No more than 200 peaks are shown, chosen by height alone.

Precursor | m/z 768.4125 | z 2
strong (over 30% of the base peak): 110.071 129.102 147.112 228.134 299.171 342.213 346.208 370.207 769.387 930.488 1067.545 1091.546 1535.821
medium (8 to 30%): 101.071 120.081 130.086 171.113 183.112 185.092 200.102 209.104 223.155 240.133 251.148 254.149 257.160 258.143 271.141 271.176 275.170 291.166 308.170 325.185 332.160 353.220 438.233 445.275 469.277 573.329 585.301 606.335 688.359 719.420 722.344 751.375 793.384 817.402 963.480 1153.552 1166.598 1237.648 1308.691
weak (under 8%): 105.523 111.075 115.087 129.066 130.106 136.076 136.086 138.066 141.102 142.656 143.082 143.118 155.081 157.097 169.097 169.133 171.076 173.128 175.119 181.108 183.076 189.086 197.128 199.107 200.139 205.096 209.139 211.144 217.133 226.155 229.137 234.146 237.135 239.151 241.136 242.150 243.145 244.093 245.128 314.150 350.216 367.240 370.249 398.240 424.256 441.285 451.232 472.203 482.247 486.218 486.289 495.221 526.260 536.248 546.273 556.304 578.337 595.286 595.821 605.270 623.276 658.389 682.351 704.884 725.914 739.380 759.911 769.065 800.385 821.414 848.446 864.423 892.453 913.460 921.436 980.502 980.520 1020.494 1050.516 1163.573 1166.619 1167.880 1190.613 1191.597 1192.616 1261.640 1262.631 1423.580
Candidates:
1. AGVAAVHIEDQVAQK - very high, 99%
Mods: none; Chemical formula: C66H110N20O22; Calculated mass: 1534.8104 Da; Intensity explained: 63%; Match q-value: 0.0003; Order taken from the database: A1-G2
Fragment annotation: 1067.545 = y9 | 1535.821 = p | 370.207 = b5 | 110.071 = imm(H) | 228.134 = b3 | 299.171 = b4 | 129.102 = y1-H2O | 346.208 = y3 | 342.213 = a5 | 147.112 = y1 | 930.488 = y8 | 1091.546 = b11 | 258.143 = y2-NH3 | 606.335 = b7 | 817.402 = y7 | 130.086 = y1-NH3 | 963.480 = b10 | 257.160 = y2-H2O | 719.420 = b8 | 271.176 = a4 | 101.071 = a2 | 1237.648 = y11 | 200.102 = int. AQ | 688.359 = y6 | 1308.691 = y12 | 275.170 = y2 | 308.170 = int. AVH | 251.148 = int. HI | 573.329 = y5 | 445.275 = y4 | 469.277 = b6 | 171.113 = int. VA | 223.155 = int. HI-CO | 157.097 = int. GV | 1166.619 = y10 | 495.221 = int. HIED | 1190.613 = b12 | 129.066 = b2 | 578.337 = a7 | 237.135 = int. VH | 143.082 = int. AA | 556.304 = y5-NH3 | 242.150 = int. VAA | 200.139 = a3 | 1261.640 = b13 | 143.118 = int. VA-CO | 244.093 = int. DQ | 350.216 = int. VHI | 229.137 = b3 M+1 | 482.247 = b10 2+ | 913.460 = y8-NH3 | 472.203 = int. EDQV | 546.273 = b11 2+ | 486.218 = int. IEDQ | 1050.516 = y9-NH3 | 130.106 = y1-H2O M+1 | 800.385 = y7-NH3 | 111.075 = imm(H) M+1 | 209.139 = int. VH-CO | 115.087 = int. AA-CO

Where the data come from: For digestion, trypsin was used. These spectra were measured on Q Exactive. Peaks come from MaxQuant's processed lists, in which most multiply charged fragments are given as 1+.